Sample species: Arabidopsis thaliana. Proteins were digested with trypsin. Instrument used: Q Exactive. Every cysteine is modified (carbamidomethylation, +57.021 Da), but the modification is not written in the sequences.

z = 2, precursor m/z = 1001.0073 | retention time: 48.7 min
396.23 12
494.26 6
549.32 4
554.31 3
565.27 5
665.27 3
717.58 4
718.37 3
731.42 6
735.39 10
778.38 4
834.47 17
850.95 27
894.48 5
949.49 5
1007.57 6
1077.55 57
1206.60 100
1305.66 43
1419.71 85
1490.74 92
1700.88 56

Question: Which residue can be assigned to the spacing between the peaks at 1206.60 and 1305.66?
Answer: The spacing of 99.06 matches valine (V), whose residue mass is 99.07.

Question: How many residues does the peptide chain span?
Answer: 17 residues long.

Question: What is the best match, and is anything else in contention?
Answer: WNPLANVEGADVWNFLR (high)

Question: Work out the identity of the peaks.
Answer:
| m/z | ion |
|---|---|
| 549.32 | y4 |
| 565.27 | b5-17 |
| 718.37 | y5-17 |
| 735.39 | y5 |
| 834.47 | y6 |
| 850.95 | y15^2 |
| 949.49 | y7 |
| 1077.55 | y9 |
| 1206.60 | y10 |
| 1305.66 | y11 |
| 1419.71 | y12 |
| 1490.74 | y13 |
| 1700.88 | y15 |

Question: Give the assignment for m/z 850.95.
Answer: m/z 850.95: y15^2, the last 15 residues (PLANVEGADVWNFLR), charge 2+.

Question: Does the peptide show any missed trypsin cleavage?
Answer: No, none.

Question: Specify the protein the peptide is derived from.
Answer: 5'-adenylylsulfate reductase 2, chloroplastic (APR2, P92981), residues 251 to 267 (other genes whose proteins hold it: 4).

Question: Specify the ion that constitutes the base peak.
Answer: The peak at m/z 1206.60 comes from y10, that is, the last 10 residues (EGADVWNFLR), charge 1+.